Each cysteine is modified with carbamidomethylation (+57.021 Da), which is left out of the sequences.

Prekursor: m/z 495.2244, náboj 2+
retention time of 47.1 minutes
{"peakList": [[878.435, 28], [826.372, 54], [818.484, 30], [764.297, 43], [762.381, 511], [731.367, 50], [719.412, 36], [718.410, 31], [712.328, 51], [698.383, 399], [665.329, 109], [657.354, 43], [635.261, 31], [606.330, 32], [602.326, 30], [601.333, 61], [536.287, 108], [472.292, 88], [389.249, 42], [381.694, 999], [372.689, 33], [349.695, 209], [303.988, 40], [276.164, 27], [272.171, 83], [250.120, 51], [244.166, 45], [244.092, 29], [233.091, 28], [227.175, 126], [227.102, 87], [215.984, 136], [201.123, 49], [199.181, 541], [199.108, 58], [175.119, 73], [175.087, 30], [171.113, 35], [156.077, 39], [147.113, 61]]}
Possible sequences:
#1 YNCEYIK	0.90
Modified residues: only the fixed ones; Calculated mass: 988.4324 Da; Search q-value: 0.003
Annotation: {"y1": 147.113, "a2": 250.120, "y5": 712.328, "y6": 826.372}

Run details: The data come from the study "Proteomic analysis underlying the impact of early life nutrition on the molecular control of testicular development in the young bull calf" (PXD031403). Sample source (organism): Bos taurus. Sample details: material: testes parenchyma. Enzyme: trypsin. MS/MS on Q Exactive, fragmentation by HCD.